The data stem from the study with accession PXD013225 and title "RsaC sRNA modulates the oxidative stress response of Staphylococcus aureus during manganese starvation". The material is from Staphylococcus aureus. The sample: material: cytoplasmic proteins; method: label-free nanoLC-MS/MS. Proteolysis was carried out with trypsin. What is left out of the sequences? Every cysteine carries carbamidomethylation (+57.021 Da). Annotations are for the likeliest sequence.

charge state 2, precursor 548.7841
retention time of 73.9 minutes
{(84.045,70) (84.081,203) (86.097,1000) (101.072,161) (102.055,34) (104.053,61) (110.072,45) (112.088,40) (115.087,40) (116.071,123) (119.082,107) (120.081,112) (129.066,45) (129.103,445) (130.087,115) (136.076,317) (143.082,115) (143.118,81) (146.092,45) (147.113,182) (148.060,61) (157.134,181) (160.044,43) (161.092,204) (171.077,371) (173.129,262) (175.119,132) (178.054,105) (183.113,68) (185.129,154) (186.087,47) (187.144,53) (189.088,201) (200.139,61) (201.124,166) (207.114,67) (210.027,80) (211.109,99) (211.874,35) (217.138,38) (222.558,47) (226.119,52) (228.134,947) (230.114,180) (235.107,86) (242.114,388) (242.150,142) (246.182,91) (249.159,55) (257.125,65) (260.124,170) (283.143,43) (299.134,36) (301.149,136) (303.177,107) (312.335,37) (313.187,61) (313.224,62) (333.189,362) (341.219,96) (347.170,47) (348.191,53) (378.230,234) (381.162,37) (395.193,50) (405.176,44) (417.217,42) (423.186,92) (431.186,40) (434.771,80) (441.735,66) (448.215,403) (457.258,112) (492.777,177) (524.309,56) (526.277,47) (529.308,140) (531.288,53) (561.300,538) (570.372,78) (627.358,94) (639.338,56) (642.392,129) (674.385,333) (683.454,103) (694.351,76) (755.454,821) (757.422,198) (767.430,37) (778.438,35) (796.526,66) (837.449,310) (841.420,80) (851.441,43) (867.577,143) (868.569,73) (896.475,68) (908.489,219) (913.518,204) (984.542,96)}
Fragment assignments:
y1	175.119
y3	333.189
y4	448.215
y5	561.300
y6	674.385
y7	837.449
y8	908.489
b2	189.088
b3	260.124
b4	423.186
y4-17	431.186
b2-18	171.077
b3-18	242.114
b4-18	405.176
a2	161.092
a4	395.193
int. AYL	348.191
imm(L/I)	86.097
imm(R-17)	112.088
imm(Y)	136.076
Peptide: STAYLIN[Deamidated]ASR (prob. 99%)
Elemental formula: C47H77N13O17 | Theoretical neutral mass: 1095.5560 Da | Precursor error: -2.2 ppm | Share of listed intensity explained: 36% | Residues the ladder does not order: S1-T2, A8-S9